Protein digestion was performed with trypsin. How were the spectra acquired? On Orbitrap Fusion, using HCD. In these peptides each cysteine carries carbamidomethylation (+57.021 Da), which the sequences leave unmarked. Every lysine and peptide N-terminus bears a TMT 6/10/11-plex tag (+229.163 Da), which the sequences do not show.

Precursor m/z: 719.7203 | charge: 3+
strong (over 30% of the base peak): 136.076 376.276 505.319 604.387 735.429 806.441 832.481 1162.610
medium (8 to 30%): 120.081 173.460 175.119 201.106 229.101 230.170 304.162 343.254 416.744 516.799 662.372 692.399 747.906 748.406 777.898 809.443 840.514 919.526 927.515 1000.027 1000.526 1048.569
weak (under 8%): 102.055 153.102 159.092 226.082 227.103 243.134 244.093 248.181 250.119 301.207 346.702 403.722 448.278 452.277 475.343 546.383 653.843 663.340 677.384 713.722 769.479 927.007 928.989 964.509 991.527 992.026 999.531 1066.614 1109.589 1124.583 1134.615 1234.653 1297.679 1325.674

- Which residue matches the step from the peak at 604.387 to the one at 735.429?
  The peaks are 131.042 apart, matching methionine (M) with residue mass 131.040.

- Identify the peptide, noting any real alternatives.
  IYWNLENYPMVEK
Confidence: high

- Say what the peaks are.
  y1 +K at 376.276 | y2 +E at 505.319 | y3 +V at 604.387 | y4 +M at 735.429 | y5 +P at 832.481 | y5++ at 416.744 | y7 +NY at 1109.589 | b1 +I at 343.254 | b3 +YW at 692.399 | b4 +N at 806.441 | b5 +L at 919.526 | b6 +E at 1048.569 | b7 +N at 1162.610 | b8 +Y at 1325.674 | a7 at 1134.615 | a8 at 1297.679 | parent-H2O+++ at 713.722 | int. PM-CO at 201.106 | int. EN-H2O at 226.082 | int. PM at 229.101 | int. LE at 243.134 | int. EN at 244.093 | immonium E at 102.055 | immonium Y at 136.076 | immonium W at 159.092 | intact tag at 230.170

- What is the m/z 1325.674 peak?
  m/z 1325.674 corresponds to b8, i.e. the first 8 residues (IYWNLENY), charge 1+.

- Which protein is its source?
  Intraflagellar transport protein 70B (IFT70B, Q8N4P2), residues 433 to 445 (shared; other genes: 1).